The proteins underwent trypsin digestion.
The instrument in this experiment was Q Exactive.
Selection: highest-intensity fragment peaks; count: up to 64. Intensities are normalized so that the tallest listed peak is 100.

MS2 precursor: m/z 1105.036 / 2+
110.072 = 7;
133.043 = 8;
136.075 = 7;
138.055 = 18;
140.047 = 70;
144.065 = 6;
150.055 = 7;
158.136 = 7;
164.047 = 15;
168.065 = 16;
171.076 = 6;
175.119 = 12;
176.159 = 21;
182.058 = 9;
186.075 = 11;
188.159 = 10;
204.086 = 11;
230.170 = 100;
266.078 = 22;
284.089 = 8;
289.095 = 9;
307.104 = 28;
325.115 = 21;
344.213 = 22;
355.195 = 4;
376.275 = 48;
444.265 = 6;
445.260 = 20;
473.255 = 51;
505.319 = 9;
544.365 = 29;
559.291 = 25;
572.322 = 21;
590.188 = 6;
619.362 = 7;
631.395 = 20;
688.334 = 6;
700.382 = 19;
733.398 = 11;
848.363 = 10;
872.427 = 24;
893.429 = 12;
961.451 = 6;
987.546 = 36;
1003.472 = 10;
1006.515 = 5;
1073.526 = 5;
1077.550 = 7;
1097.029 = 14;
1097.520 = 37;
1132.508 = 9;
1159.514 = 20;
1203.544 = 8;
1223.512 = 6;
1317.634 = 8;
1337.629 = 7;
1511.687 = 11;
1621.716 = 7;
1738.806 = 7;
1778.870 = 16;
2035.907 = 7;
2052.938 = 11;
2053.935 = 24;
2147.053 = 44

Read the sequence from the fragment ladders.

A precursor at m/z 1105.036 with charge 2+ means a neutral mass of 2208.057 Da.

y ions: C-terminus first, starting mass water plus a proton (19.018):
y1 376.275: +357.257 = K(+229.16)
y2 505.319: +129.044 = E
y3 619.362: +114.043 = N
y4 733.398: +114.036 = N
y5 893.429: +160.031 = C(+57.02)
y6 1006.515: +113.086 = L/I
y7 1077.550: +71.035 = A
y9 1337.629: +260.079 = a gap (could be E + M, in either order)
Remaining mass between the last y ion and MH+: 871.44 = a gap, not read here

Beginning at a proton (1.007), read the b ions from the N-terminus:
b1 344.213: +343.206 = N with the terminal +229.16
b2 473.255: +129.042 = E
b3 572.322: +99.067 = V
b4 700.382: +128.060 = Q
b6 872.427: +172.045 = a gap (could be D + G, in either order)
b7 1003.472: +131.045 = M
b8 1132.508: +129.036 = E
b9 1203.544: +71.036 = A

So far the sequence reads [+229.1629]-NEVQ[172.045 Da]MEALC[+57.0215]NNEK[+229.1629], with masses in place of the unread parts. I and L are not distinguished.

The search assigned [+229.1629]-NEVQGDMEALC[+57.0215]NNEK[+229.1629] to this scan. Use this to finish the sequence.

172.045 = GD (calculated 172.048)
The whole peptide comes to 2208.056 Da, against 2208.057 measured.

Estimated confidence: near certain
Identified fragments: [(376.275, "y1"), (505.319, "y2"), (619.362, "y3"), (733.398, "y4"), (893.429, "y5"), (1006.515, "y6"), (1077.550, "y7"), (1337.629, "y9"), (344.213, "b1"), (473.255, "b2"), (572.322, "b3"), (700.382, "b4"), (872.427, "b6"), (1003.472, "b7"), (1132.508, "b8"), (1203.544, "b9"), (445.260, "a2"), (133.043, "Imm-C(cam)"), (230.170, "intact tag")]